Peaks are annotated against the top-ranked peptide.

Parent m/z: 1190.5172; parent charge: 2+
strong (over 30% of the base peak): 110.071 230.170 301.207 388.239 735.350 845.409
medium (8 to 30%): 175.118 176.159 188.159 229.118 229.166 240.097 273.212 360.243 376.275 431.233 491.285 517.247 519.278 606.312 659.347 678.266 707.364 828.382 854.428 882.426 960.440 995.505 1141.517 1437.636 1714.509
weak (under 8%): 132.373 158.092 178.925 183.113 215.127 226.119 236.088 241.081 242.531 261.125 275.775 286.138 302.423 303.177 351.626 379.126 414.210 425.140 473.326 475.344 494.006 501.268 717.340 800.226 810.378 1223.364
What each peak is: y1 (175.118), y2 (303.177), y3 (431.233), y5 (659.347), y7 (845.409), y8 (960.440), b1 (301.207), b2 (388.239), b3 (519.278), b4 (606.312), b5 (735.350), b6 (882.426), b7 (995.505), y1-NH3 (158.092), y3-NH3 (414.210), y7-NH3 (828.382), b3-H2O (501.268), b5-H2O (717.340), b11-H3PO4 (1437.636), a1 (273.212), a2 (360.243), a3 (491.285), a6 (854.428), precursor-H3PO4 2+ (1141.517), internal EV (229.118), internal GEV (286.138), tag ion (230.170)
Candidate sequences:
1) [+229.1629]-ASMSEFLES[+79.9663]EDGEVEQQR | 99%
PTMs: a TMT 6/10/11-plex tag on the N-terminus and phosphorylation on S9
Elemental formula: C92[13C]4H152N24[15N]O41PS
Theoretical neutral mass: 2379.0140 Da
Error: +2.4 ppm
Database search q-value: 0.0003
Order not shown by the fragments: E8-E10, G12-E13, V14-E15

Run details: The biological material was derived from Homo sapiens. The sample was digested using trypsin. Mass spectrometer used: Q Exactive.